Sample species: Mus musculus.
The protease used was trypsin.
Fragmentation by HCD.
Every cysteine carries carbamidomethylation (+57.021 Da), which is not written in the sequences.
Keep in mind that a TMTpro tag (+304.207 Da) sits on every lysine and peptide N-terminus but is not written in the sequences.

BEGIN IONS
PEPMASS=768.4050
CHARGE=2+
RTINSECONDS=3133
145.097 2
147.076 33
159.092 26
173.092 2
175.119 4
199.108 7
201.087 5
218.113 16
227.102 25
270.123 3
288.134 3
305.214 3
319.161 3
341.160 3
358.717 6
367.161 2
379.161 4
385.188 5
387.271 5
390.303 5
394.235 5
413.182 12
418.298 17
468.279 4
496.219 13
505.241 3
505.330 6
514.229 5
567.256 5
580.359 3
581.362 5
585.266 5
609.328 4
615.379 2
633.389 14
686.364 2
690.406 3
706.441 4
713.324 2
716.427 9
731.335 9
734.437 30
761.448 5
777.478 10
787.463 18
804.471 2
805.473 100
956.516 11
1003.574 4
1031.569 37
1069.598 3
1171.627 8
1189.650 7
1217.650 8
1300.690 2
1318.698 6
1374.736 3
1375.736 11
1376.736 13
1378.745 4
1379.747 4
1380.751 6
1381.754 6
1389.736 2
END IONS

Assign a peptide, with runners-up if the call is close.
ISQTAPEWTAQ
Confidence: very strong

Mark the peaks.
145.10: internal TA-CO, 147.08: y1, 159.09: imm W, 173.09: internal TA, 199.11: internal PE-CO, 201.09: y2-NH3, 218.11: y2, 227.10: internal PE, 270.12: internal WT-H2O, 288.13: internal WT, 305.21: intact tag, 319.16: y3, 390.30: a1, 413.18: internal PEW, 418.30: b1, 505.24: y4, 505.33: b2, 514.23: internal PEWT, 585.27: internal PEWTA, 615.38: b3-H2O, 633.39: b3, 706.44: a4, 713.32: y6-H2O, 716.43: b4-H2O, 731.34: y6, 734.44: b4, 777.48: a5, 787.46: b5-H2O, 805.47: b5, 1003.57: a7, 1031.57: b7, 1189.65: a8, 1217.65: b8, 1300.69: b9-H2O, 1318.70: b9, 1389.74: b10